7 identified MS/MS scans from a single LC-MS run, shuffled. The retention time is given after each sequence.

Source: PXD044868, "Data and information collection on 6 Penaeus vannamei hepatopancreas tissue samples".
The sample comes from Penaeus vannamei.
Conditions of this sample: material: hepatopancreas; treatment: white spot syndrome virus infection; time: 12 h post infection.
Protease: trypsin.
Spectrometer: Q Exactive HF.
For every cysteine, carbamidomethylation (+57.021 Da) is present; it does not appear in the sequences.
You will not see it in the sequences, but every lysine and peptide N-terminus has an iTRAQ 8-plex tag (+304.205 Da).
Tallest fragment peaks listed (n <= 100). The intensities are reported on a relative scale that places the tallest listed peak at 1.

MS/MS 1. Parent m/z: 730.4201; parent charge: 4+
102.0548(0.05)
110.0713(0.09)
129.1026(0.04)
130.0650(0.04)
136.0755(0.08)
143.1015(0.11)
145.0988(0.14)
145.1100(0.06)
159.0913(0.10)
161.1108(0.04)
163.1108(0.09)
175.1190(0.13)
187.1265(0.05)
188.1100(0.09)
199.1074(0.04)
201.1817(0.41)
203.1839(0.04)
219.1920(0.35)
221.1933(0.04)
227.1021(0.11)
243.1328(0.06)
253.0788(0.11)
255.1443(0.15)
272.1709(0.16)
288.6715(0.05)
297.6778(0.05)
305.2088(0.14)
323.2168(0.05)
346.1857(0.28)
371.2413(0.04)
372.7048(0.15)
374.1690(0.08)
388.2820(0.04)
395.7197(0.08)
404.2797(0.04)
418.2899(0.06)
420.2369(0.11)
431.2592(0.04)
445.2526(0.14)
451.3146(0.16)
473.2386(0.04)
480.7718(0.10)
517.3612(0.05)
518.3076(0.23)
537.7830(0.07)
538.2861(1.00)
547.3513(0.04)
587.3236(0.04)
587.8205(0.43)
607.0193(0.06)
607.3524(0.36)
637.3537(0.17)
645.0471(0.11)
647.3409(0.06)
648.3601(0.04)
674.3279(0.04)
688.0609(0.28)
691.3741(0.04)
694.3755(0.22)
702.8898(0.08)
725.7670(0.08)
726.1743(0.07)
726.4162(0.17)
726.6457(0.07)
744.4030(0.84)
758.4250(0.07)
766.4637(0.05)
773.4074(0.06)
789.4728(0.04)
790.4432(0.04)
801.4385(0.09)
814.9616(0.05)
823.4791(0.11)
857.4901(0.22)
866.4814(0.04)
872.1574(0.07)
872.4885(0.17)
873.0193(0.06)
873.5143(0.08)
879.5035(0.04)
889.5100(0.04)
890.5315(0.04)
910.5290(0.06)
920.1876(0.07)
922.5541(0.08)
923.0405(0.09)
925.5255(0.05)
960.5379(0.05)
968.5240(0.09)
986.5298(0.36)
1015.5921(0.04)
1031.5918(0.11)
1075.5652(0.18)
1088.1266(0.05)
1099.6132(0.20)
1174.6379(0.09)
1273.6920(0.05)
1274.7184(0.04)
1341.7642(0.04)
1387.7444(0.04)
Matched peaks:
- 102.0548: imm. E
- 175.1190: y1
- 199.1074: PE-CO internal
- 227.1021: PE internal
- 243.1328: IE internal
- 255.1443: y2-NH3
- 272.1709: y2
- 288.6715: b2^2
- 346.1857: b3^2
- 371.2413: y3
- 372.7048: y6^2
- 374.1690: PEF internal
- 395.7197: b4^2
- 420.2369: b1
- 445.2526: b5^2
- 473.2386: PEFV internal
- 480.7718: b6^2
- 518.3076: y4
- 538.2861: b7^2
- 547.3513: NK internal
- 587.8205: b8^2
- 607.3524: b11^3
- 637.3537: b9^2
- 645.0471: b12^3
- 647.3409: y5
- 674.3279: b3-NH3
- 688.0609: b13^3
- 691.3741: b3
- 694.3755: b10^2
- 725.7670: b14^3
- 726.1743: precursor-NH3^4
- 744.4030: y6
- 766.4637: y10^2
- 773.4074: b4-NH3
- 789.4728: NKIE internal
- 790.4432: b4
- 814.9616: y11-NH3^2
- 823.4791: y11^2
- 857.4901: y7
- 872.4885: b5-NH3
- 873.0193: y12^2
- 873.5143: y12^2 M+1
- 889.5100: b5
- 910.5290: b11^2
- 922.5541: y13^2
- 960.5379: b6
- 968.5240: y8-H2O
- 986.5298: y8
- 1015.5921: y15^2
- 1031.5918: b13^2
- 1075.5652: b7
- 1088.1266: b14^2
- 1099.6132: y9
- 1174.6379: b8
- 1273.6920: b9
- 1274.7184: b17^2
- 1387.7444: b10
Peptide matches:
- DRDVVADVVNKIEIPEFVPR (0.99)
Elution time: 53.7 minutes

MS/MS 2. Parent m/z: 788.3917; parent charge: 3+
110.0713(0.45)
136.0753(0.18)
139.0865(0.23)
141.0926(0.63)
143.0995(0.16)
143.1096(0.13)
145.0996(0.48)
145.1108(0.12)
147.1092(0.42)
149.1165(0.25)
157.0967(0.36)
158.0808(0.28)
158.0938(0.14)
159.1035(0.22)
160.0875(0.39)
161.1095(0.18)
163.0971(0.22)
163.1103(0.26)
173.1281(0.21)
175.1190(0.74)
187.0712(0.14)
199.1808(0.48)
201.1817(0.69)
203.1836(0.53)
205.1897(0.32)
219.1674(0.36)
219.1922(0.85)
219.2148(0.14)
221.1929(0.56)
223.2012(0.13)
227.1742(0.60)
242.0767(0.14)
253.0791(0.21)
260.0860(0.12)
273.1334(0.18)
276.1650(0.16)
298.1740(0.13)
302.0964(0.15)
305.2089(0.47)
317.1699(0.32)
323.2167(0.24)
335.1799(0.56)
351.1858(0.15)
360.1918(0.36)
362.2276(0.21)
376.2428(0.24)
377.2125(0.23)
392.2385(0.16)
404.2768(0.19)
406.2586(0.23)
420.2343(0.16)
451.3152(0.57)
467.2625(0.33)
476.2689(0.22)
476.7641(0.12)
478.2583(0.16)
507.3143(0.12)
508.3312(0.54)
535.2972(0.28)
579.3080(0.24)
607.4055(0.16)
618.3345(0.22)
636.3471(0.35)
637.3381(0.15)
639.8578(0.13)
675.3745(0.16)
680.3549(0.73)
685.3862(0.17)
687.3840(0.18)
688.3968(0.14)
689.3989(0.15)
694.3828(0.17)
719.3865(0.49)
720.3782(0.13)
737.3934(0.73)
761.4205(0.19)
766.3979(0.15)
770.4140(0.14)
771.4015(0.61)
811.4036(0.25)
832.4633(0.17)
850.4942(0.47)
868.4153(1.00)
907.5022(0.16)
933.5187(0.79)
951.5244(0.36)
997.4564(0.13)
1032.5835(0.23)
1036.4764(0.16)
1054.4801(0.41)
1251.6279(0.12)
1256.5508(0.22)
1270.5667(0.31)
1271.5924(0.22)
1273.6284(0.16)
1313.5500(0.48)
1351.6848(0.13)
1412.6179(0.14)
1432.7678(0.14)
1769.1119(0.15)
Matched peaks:
- 158.0938: y1-NH3
- 175.1190: y1
- 242.0767: GSD-H2O internal
- 260.0860: GSD internal
- 276.1650: y2
- 302.0964: DGE internal
- 305.2089: cleaved tag
- 377.2125: y3
- 406.2586: b1
- 478.2583: y4
- 535.2972: b2
- 579.3080: y5
- 618.3345: b3-H2O
- 636.3471: b3
- 680.3549: y6
- 719.3865: b4-H2O
- 737.3934: b4
- 811.4036: y7
- 832.4633: b5-H2O
- 868.4153: y8
- 933.5187: b6-H2O
- 951.5244: b6
- 997.4564: y9
- 1032.5835: b7-H2O
- 1036.4764: y10-H2O
- 1054.4801: y10
- 1256.5508: y12
- 1313.5500: y13
- 1412.6179: y14
Peptide matches:
- TETTITVGSDGEGMTTTTTR (0.99)
Elution time: 32.1 minutes

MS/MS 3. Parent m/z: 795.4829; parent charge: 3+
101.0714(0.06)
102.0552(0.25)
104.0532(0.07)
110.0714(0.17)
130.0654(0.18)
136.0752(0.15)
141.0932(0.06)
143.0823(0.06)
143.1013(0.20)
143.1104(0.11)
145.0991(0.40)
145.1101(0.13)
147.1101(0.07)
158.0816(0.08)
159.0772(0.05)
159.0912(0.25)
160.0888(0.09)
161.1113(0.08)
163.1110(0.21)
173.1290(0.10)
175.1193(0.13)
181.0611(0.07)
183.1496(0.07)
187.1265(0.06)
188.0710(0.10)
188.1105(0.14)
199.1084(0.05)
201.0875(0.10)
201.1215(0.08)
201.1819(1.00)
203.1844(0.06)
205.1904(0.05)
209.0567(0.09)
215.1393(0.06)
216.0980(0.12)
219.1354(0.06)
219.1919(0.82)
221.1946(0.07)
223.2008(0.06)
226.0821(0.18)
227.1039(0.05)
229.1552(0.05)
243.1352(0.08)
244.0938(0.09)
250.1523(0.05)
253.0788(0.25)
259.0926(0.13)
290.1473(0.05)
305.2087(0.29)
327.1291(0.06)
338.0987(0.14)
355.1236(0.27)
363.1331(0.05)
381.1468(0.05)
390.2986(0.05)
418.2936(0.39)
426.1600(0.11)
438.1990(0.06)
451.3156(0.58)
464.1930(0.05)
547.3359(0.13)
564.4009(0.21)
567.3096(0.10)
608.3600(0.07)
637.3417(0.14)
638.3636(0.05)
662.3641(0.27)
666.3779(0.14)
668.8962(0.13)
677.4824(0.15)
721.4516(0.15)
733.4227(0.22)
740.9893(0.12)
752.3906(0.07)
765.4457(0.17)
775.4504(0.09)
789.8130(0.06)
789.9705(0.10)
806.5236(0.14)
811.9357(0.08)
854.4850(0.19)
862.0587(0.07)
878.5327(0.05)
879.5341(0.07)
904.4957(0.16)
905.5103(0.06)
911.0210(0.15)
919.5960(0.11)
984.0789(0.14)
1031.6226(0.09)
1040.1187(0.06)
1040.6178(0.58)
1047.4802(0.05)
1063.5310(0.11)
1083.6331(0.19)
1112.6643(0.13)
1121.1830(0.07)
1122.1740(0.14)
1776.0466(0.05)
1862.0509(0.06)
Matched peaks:
- 102.0552: imm. E
- 390.2986: a1
- 418.2936: b1
- 451.3156: y1
- 547.3359: b2
- 564.4009: y2
- 662.3641: b3
- 668.8962: b6^2
- 677.4824: y3
- 733.4227: b7^2
- 740.9893: y7^2
- 775.4504: b4
- 789.8130: precursor-NH3^3
- 789.9705: b8^2
- 806.5236: y4
- 854.4850: b9^2
- 862.0587: y9^2
- 904.4957: b5
- 911.0210: b10^2
- 919.5960: y5
- 984.0789: y11^2
- 1031.6226: y6-NH3
Peptide matches:
- IEDLEKEIELLK (0.99)
Looks chimeric with: FDVVLEADQPVDNYWIR, 3+, precursor 795.08. Ions: y1 175.1193, b2 567.3096, y4 637.3417, b3 666.3779, b4 765.4457, b5 878.5327
Elution time: 55.3 minutes

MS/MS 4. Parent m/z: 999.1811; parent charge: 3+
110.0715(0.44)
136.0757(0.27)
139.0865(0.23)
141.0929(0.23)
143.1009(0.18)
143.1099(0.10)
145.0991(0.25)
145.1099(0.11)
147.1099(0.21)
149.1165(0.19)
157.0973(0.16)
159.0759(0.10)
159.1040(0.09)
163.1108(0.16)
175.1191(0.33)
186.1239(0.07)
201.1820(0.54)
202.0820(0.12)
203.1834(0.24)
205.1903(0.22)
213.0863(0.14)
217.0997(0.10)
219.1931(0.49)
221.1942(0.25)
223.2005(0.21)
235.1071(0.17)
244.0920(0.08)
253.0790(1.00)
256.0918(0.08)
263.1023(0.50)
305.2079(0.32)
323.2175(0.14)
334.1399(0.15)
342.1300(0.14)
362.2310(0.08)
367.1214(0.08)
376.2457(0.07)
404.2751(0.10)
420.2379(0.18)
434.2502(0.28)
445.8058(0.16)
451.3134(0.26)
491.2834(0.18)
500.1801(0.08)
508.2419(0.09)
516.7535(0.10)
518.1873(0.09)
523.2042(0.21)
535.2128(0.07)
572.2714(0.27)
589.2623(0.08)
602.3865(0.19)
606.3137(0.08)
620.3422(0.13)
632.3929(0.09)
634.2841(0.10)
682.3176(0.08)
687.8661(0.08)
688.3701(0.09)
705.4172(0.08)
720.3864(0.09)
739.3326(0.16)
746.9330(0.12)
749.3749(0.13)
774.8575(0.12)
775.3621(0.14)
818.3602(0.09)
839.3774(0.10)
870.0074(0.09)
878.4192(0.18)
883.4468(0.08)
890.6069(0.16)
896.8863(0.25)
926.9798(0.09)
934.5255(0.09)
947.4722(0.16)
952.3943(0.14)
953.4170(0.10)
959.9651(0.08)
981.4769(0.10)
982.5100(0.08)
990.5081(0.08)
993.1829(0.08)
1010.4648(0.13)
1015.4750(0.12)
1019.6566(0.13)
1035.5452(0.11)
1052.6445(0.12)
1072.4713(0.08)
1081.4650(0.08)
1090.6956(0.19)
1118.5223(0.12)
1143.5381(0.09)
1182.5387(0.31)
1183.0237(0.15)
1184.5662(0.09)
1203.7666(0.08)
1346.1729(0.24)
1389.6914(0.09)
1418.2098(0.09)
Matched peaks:
- 110.0715: imm. H
- 136.0757: imm. Y
- 175.1191: y1
- 445.8058: y5^2
- 491.2834: b1
- 508.2419: b5^2
- 572.2714: b6^2
- 602.3865: y8^2
- 620.3422: b2
- 682.3176: b8^2
- 739.3326: b9^2
- 749.3749: b3
- 774.8575: b10^2
- 775.3621: b10^2 M+1
- 839.3774: b11^2
- 878.4192: b4
- 890.6069: y5
- 896.8863: b12^2
- 953.4170: b13^2
- 982.5100: y15-NH3^2
- 993.1829: precursor-H2O^3
- 1015.4750: b5
- 1019.6566: y6
- 1090.6956: y7
- 1143.5381: b6
- 1203.7666: y8
Peptide matches:
- WEEEHQYGNAEDIAEGIIKR (0.99)
Elution time: 44.1 minutes

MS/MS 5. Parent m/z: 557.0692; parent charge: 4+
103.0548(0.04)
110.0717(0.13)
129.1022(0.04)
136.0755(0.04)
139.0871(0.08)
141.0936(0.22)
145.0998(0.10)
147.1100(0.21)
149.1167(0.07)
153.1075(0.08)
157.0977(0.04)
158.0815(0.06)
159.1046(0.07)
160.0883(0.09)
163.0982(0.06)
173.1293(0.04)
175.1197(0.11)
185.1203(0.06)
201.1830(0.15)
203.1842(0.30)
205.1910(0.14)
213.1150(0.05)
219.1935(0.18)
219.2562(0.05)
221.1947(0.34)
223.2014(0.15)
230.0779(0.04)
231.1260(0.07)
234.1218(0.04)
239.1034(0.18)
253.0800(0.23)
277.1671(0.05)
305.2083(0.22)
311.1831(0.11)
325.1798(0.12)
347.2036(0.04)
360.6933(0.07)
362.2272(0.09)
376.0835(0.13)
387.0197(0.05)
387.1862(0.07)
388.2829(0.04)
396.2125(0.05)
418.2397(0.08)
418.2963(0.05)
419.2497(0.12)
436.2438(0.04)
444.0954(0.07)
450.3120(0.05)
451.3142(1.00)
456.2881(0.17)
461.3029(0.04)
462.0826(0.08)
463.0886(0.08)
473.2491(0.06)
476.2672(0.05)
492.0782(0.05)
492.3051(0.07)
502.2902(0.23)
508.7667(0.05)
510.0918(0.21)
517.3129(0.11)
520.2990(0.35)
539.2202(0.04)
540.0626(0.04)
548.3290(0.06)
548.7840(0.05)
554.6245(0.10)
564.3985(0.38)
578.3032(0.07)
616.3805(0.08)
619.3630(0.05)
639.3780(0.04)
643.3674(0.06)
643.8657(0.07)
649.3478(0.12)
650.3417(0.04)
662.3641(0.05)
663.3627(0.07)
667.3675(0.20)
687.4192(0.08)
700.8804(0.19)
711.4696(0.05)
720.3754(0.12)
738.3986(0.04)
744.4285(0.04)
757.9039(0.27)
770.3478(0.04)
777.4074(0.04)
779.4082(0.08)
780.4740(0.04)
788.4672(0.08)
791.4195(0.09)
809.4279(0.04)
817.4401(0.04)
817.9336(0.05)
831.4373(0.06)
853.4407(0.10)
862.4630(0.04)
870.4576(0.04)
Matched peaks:
- 305.2083: cleaved tag
- 362.2272: b1
- 419.2497: b2
- 451.3142: y1
- 492.3051: a3
- 502.2902: b3-H2O
- 520.2990: b3
- 564.3985: y2
- 619.3630: ADK internal
- 643.3674: b7^2
- 643.8657: b7^2 M+1
- 649.3478: b4-H2O
- 667.3675: b4
- 700.8804: b8^2
- 711.4696: y3
- 738.3986: b5
- 744.4285: y7^2
- 757.9039: b9^2
- 831.4373: b10^2
- 853.4407: b6
Peptide matches:
- GGTFADKDNFLK (0.99)
Elution time: 36.7 minutes

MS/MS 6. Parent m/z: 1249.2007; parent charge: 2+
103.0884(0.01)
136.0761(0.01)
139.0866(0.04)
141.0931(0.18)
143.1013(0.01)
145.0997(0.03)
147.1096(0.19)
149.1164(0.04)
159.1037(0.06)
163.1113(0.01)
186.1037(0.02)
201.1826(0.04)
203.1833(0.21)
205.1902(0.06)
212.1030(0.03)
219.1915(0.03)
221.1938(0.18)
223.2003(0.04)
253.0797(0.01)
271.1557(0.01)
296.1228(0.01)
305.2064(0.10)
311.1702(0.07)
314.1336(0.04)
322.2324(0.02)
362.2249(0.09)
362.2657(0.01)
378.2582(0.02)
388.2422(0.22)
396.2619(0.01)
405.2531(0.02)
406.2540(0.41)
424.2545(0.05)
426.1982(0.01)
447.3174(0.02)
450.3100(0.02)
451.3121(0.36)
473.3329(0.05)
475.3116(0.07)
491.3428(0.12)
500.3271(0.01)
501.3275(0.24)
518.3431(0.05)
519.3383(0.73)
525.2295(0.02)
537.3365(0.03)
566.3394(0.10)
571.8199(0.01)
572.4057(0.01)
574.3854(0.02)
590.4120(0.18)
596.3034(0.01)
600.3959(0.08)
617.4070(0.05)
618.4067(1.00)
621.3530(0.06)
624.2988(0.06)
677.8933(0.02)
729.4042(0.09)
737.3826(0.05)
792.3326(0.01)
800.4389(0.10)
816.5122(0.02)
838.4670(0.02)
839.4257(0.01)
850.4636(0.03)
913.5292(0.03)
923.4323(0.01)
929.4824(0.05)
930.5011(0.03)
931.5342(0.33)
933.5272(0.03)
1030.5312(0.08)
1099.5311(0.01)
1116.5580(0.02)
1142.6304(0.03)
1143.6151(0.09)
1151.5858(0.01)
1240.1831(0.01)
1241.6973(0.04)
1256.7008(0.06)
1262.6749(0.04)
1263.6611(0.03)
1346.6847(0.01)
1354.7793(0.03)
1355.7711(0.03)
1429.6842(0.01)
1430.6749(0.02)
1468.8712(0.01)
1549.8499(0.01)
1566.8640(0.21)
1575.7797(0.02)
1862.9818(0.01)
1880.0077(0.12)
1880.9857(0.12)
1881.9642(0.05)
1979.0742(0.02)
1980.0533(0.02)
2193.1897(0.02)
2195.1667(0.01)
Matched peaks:
- 136.0761: imm. Y
- 212.1030: PN internal
- 296.1228: PTD-H2O internal
- 311.1702: PNV internal
- 314.1336: PTD internal
- 378.2582: a1
- 406.2540: b1
- 424.2545: PNVI internal
- 426.1982: DPNV internal
- 451.3121: y1
- 491.3428: a2
- 501.3275: b2-H2O
- 519.3383: b2
- 525.2295: PTDPN internal
- 537.3365: PNVIL internal
- 566.3394: y2
- 590.4120: a3
- 600.3959: b3-H2O
- 618.4067: b3
- 624.2988: PTDPNV internal
- 729.4042: y3
- 800.4389: y4
- 816.5122: b5
- 913.5292: b6-H2O
- 929.4824: y5
- 931.5342: b6
- 1030.5312: y6
- 1142.6304: b8
- 1143.6151: y7
- 1240.1831: precursor-H2O^2
- 1241.6973: b9
- 1256.7008: y8
- 1354.7793: b10
- 1355.7711: y9
- 1549.8499: y11-NH3
- 1566.8640: y11
- 1862.9818: y14-NH3
- 1880.0077: y14
- 1979.0742: y15
Peptide matches:
- TIVPTDPNVILTEAYDK (0.99)
Elution time: 50.5 minutes

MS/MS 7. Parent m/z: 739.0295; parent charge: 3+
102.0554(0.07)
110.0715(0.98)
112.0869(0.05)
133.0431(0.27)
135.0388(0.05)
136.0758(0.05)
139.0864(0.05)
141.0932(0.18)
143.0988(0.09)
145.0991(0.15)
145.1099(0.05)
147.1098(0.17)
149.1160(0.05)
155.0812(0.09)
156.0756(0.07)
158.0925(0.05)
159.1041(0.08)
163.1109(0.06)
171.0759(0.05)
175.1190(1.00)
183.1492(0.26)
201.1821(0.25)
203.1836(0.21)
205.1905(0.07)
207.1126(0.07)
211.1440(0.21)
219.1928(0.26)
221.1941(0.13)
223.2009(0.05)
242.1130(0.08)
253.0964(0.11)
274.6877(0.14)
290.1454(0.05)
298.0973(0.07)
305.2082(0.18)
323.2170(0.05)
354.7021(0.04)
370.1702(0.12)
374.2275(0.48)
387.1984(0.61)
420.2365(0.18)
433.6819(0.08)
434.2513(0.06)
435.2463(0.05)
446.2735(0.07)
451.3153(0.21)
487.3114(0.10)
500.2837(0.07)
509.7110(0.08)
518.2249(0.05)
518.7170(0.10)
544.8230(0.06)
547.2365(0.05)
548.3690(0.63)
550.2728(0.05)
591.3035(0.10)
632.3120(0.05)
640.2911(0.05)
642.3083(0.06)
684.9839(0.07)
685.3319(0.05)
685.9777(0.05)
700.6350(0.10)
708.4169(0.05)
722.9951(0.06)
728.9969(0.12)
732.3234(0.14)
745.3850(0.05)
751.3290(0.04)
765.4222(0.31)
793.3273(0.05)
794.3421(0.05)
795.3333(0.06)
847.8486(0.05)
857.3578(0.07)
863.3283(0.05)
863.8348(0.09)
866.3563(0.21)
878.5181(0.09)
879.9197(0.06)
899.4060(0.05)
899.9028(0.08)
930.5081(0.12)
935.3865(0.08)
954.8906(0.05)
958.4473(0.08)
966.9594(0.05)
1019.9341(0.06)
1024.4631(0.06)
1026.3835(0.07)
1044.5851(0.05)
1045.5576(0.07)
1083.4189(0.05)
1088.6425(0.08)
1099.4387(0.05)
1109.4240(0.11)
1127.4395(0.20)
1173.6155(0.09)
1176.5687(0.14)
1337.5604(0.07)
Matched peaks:
- 133.0431: imm. C(cam)
- 274.6877: y2^2
- 354.7021: y3^2
- 420.2365: b1
- 451.3153: y1
- 544.8230: y7^2
- 548.3690: y2
- 591.3035: b3
- 751.3290: b4
- 765.4222: y4
- 866.3563: b5
- 1026.3835: b6
- 1088.6425: y7
- 1099.4387: a7
- 1109.4240: b7-H2O
- 1127.4395: b7
- 1337.5604: b9
Peptide matches:
- DGNCDCTPLLGCPK (0.99)
Elution time: 33.1 minutes